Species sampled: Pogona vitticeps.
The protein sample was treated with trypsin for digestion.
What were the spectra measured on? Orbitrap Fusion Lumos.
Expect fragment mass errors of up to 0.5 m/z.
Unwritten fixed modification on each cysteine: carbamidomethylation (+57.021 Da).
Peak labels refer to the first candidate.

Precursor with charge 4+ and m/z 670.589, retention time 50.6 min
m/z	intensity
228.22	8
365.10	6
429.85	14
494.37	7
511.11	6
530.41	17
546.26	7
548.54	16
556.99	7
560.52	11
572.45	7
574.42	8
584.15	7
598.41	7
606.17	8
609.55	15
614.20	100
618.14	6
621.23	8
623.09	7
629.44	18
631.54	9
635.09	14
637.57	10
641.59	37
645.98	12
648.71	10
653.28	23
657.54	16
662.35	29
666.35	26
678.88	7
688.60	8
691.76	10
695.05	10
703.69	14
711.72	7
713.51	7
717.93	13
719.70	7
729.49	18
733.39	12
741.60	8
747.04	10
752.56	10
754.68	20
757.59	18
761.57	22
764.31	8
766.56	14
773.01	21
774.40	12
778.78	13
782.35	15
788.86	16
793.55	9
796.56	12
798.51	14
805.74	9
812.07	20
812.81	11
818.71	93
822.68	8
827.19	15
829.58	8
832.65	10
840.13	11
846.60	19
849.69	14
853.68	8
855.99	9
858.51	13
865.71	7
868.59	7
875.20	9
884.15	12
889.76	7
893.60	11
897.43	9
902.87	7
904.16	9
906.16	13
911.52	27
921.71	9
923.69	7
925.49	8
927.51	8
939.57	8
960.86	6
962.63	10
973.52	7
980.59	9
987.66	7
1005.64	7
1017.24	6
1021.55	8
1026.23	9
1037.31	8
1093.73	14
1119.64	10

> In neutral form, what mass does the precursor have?
2678.327 Da, which is the difference m/z − 1.00728 multiplied by 4.

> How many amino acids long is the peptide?
Number of residues: 23.

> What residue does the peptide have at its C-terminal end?
Arginine, R.

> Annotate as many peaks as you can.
[(530.41, "y4"), (629.44, "y5 +V"), (858.51, "y7 +TQ"), (987.66, "y8 +E"), (1037.31, "y18++"), (1093.73, "y19++ +L"), (228.22, "b2 +VQ"), (365.10, "b3 +H"), (911.52, "b16++"), (641.59, "b17+++ +T"), (1026.23, "b18++ +Q"), (429.85, "y11+++ or y7++"), (757.59, "y6 or y13++"), (666.35, "parent-H2O++++")]

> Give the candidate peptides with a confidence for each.
VQHELDDAEERADIAETQVNKLR (secure, 99%)

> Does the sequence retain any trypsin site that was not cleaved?
It contains 2, located after R11 and K21.